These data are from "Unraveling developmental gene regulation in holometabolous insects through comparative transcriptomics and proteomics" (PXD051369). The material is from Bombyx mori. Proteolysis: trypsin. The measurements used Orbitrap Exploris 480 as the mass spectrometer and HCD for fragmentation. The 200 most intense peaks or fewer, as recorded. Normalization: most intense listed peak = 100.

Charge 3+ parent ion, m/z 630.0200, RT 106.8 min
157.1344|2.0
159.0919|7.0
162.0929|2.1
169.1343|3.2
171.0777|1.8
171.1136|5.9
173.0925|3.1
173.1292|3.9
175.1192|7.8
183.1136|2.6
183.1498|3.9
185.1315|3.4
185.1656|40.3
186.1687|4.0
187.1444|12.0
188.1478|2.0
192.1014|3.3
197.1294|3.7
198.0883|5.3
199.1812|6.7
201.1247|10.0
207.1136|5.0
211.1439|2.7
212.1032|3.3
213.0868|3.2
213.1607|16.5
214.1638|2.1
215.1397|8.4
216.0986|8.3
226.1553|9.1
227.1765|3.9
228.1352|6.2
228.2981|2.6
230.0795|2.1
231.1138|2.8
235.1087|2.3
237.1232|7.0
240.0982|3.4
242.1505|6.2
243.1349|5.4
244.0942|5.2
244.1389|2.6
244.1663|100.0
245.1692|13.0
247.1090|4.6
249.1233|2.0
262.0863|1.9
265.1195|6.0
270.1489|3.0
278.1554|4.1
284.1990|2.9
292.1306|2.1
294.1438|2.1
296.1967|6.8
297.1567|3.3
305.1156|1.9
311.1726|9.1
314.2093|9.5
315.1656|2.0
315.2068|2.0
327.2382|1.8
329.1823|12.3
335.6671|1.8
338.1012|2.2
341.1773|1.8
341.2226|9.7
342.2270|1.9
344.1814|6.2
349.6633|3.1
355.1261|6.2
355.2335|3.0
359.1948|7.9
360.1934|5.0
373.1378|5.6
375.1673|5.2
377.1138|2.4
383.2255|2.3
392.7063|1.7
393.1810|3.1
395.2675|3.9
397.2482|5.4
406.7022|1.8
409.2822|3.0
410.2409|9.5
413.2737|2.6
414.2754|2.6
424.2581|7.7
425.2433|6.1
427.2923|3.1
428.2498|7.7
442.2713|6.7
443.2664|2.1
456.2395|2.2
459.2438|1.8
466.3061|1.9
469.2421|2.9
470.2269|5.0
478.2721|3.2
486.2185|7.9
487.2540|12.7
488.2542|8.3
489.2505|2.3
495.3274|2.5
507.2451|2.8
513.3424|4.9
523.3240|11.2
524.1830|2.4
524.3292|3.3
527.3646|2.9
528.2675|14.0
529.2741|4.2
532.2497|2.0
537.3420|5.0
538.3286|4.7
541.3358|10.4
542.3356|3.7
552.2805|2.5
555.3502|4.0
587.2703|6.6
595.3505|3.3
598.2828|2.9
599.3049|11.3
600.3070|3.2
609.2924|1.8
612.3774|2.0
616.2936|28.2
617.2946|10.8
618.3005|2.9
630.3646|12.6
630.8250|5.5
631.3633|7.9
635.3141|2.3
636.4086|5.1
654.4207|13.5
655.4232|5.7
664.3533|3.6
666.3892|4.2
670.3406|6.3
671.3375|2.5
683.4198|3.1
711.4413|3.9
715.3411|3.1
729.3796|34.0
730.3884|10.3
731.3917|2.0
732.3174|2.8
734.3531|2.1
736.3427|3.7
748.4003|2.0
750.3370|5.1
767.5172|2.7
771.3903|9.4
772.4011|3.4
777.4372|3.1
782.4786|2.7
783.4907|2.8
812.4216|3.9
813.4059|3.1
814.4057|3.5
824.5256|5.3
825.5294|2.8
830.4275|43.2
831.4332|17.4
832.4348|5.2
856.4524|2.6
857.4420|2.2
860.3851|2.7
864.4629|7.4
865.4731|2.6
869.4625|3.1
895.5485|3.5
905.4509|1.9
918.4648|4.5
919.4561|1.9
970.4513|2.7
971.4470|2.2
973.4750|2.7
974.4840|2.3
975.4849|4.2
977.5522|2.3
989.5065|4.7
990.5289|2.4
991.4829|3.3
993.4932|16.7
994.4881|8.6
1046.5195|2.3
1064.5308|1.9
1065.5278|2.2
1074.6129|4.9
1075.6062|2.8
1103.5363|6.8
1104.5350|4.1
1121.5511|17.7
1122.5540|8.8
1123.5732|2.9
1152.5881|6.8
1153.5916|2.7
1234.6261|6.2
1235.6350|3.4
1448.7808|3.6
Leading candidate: LVQSLILGAYTLEQDPK
Probability correct: 0.99
Other contenders: nothing close
Error: +1.5 ppm
Share of listed intensity explained: 66%
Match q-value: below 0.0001
Precursor neutral mass: 1887.038 Da
Annotated peaks:
171.1136 → internal-LG
173.1292 → internal-SL-CO
183.1136 → internal-SL-H2O
185.1656 → a2
186.1687 → a2 M+1
187.1444 → internal-TL-CO
188.1478 → internal-TL-CO M+1
198.0883 → internal-QS-H2O
199.1812 → internal-LI-CO
201.1247 → internal-SL
207.1136 → internal-AY-CO
213.0868 → internal-DP
213.1607 → b2
214.1638 → b2 M+1
215.1397 → internal-TL
216.0986 → internal-QS
226.1553 → y2-H2O
227.1765 → internal-LI
228.1352 → internal-VQ
235.1087 → internal-AY
237.1232 → internal-YT-CO
242.1505 → internal-LGA
243.1349 → internal-LE
244.0942 → internal-QD
244.1663 → y2
245.1692 → y2 M+1
247.1090 → internal-YT-H2O
265.1195 → internal-YT
284.1990 → internal-ILG
292.1306 → internal-GAY
296.1967 → internal-SLI-H2O
297.1567 → internal-VQS-H2O
311.1726 → internal-QSL-H2O
314.2093 → internal-SLI
315.1656 → internal-VQS
329.1823 → internal-QSL
341.2226 → b3
342.2270 → b3 M+1
344.1814 → internal-TLE
355.1261 → internal-EQD-H2O
355.2335 → internal-ILGA
359.1948 → y3
373.1378 → internal-EQD
393.1810 → internal-GAYT
410.2409 → b4-H2O
427.2923 → internal-SLIL
428.2498 → b4
469.2421 → y4-H2O
470.2269 → y4-NH3
486.2185 → internal-LEQD
487.2540 → y4
488.2542 → y4 M+1
507.2451 → internal-YTLE
513.3424 → a5
523.3240 → b5-H2O
524.3292 → b5-H2O M+1
541.3358 → b5
542.3356 → b5 M+1
552.2805 → y10-H2O²⁺
598.2828 → y5-H2O
616.2936 → y5
617.2946 → y5 M+1
618.3005 → y5 M+2
636.4086 → b6-H2O
654.4207 → b6
655.4232 → b6 M+1
729.3796 → y6
730.3884 → y6 M+1
731.3917 → y6 M+2
812.4216 → y7-H2O
813.4059 → y7-NH3
824.5256 → b8
825.5294 → b8 M+1
830.4275 → y7
831.4332 → y7 M+1
832.4348 → y7 M+2
975.4849 → y8-H2O
993.4932 → y8
994.4881 → y8 M+1
1046.5195 → y9-H2O
1064.5308 → y9
1065.5278 → y9 M+1
1103.5363 → y10-H2O
1104.5350 → y10-H2O M+1
1121.5511 → y10
1122.5540 → y10 M+1
1234.6261 → y11
1235.6350 → y11 M+1
Looks chimeric with: VPDKPNYPLSLWSIMK, 3+, precursor 630.01. Ions: b2 197.1294, y2 278.1554, y4 478.2721, y5 664.3533, y6 777.4372, b7 814.4057, y7 864.4629, y8 977.5522